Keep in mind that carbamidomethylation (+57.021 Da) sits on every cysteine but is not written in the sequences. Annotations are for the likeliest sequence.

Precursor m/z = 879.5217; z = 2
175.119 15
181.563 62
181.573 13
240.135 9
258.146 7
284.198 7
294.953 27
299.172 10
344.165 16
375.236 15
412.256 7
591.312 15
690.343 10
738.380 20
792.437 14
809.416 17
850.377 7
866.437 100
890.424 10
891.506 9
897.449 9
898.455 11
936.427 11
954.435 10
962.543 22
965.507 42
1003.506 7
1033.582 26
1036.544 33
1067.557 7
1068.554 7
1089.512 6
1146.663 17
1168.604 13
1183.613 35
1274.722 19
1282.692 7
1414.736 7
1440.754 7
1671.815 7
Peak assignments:
y1	175.119
y7	792.437
y8	891.506
y9	962.543
y10	1033.582
y11	1146.663
y12	1274.722
Top hit: LSLK(ac)QLAAVSNFVIGR
Match confidence: 85%
Runners-up: (ac)-LSLKQLAAVSNFVIGR (prob. 5%)
The peaks do not settle the modification site.
Modified residues: acetylation on K4
Theoretical neutral mass: 1757.0200 Da
Precursor mass error: +5.1 ppm
Matched intensity: 18%
Bonds covered: 7 of 15
Source protein: Nucleoporin NUP145 (NUP145, P49687)
Location: 473-488
Organism: Saccharomyces cerevisiae
Order taken from the database: L1-K4, S10-G15

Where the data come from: The sample comes from Saccharomyces cerevisiae. Experimental condition: material: cells; medium: medium lacking leucine and uracil. The enzyme used for digestion was trypsin. Instrument = Orbitrap Eclipse; fragmentation = HCD.